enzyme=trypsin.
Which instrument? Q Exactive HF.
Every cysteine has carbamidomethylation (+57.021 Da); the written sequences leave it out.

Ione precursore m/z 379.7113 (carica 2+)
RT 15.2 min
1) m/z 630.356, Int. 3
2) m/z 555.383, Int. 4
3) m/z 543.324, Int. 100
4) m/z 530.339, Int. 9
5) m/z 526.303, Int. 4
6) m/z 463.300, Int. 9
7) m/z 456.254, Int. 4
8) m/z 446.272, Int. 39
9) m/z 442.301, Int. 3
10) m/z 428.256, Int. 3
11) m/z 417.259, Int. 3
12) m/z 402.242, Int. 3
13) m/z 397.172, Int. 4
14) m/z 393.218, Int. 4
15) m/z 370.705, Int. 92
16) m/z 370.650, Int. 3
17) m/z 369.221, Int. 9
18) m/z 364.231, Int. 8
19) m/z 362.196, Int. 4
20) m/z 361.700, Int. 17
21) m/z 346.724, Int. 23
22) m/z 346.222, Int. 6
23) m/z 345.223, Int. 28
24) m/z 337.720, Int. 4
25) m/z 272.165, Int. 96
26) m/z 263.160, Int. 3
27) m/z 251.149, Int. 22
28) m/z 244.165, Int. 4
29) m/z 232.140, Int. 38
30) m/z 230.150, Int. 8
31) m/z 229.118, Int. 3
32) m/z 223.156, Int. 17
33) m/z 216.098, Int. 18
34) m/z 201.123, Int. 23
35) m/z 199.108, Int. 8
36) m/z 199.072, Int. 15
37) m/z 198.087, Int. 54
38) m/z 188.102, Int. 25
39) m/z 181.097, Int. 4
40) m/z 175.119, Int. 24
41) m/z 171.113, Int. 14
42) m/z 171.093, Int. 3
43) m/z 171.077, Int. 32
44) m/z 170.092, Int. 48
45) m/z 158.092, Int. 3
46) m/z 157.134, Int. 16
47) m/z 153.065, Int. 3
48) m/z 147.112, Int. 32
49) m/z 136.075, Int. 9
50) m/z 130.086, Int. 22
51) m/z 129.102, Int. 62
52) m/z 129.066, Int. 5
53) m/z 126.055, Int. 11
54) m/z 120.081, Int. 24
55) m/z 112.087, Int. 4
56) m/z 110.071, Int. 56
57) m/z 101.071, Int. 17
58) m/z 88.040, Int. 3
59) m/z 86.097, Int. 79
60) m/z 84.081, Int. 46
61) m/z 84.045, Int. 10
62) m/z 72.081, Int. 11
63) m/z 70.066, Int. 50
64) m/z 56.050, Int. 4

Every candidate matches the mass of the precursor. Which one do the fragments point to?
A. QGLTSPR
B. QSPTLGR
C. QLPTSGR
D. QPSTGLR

Best fit: B

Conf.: near certain
Explained peaks:
70.066  Imm-P
84.045  Imm-Q-NH3
86.097  Imm-L/I
101.071  a1
112.087  Imm-R-NH3
158.092  y1-NH3
171.113  LG internal
175.119  y1
181.097  PT-H2O internal
188.102  a2
198.087  b2-H2O
199.072  b2-NH3
199.108  PT internal
216.098  b2
232.140  y2
263.160  y5-H2O^2
272.165  y5^2
345.223  y3
370.705  precursor-H2O^2
397.172  b4-NH3
428.256  y4-H2O
446.272  y4
543.324  y5
630.356  y6